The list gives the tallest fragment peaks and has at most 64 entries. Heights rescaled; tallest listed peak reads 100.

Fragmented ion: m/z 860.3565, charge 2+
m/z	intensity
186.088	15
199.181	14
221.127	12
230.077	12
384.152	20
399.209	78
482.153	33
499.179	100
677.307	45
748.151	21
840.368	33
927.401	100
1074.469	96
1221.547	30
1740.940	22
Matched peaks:
| m/z | ion |
|---|---|
| 399.209 | y3+ |
| 677.307 | y5+ |
| 840.368 | y6+ |
| 927.401 | y7+ |
| 1074.469 | y8+ |
| 1221.547 | y9+ |
| 384.152 | b4+ |
| 499.179 | b5+ |
| 482.153 | b5-NH3+ |
| 186.088 | int. AN |
| 230.077 | int. ND |
Likeliest peptide: (-17.03)-QSANDFFSYYDSHR
P(correct): 99%
Runners-up: none
Theoretical neutral mass: 1718.6961 Da | Precursor mass error: +1.4 ppm | Share of listed intensity explained: 89% | Protein: Nuclear pore complex protein Nup205 (NUP205, Q92621) | Species: Homo sapiens | Observed mass: 1718.698 Da

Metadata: The sample material stems from Homo sapiens. Recorded for this sample: strain: HEK293 stably expressing dCas9BAP and BirA; material: crosslinked chromatin; treatment: DSE guide RNA (G3); time: 24 h after guide transfection; extract: streptavidin pull-down of biotinylated dCas9. Enzyme: trypsin. Setup: Q Exactive, HCD.